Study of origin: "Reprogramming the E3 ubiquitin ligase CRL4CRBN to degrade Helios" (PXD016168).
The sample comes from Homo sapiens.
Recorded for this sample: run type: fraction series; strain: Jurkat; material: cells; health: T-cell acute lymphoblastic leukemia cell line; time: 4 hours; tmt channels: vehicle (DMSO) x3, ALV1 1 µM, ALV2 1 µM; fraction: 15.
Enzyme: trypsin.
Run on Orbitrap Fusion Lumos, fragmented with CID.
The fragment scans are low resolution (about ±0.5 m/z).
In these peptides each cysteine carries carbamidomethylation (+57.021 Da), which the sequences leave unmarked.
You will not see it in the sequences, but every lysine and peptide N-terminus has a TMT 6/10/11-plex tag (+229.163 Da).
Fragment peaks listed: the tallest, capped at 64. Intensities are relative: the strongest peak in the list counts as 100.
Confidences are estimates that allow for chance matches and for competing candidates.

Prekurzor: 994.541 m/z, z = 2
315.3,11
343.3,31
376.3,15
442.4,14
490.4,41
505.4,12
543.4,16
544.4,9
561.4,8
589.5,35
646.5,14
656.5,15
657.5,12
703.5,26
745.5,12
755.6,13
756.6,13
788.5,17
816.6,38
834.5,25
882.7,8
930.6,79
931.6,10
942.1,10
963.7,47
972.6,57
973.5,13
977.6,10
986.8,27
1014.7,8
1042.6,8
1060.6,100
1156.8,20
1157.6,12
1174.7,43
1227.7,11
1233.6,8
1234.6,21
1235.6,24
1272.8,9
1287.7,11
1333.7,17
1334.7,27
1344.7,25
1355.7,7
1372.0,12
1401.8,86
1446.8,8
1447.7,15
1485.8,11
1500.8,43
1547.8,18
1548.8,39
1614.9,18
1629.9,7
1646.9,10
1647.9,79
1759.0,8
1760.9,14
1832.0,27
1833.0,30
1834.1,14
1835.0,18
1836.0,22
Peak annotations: 315.3 a(1), 343.3 b(1), 442.4 b(2), 490.4 y(4), 543.4 b(3), 656.5 b(4), 755.6 b(5), 1233.6 y(10)
Putative IDs:
1. LVTLVNCQLVEEEGR (prob. 90%)
Mods: only the fixed ones | Formula: C82[13C]4H147N22[15N]O28S | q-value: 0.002 | Observed mass: 1987.067 Da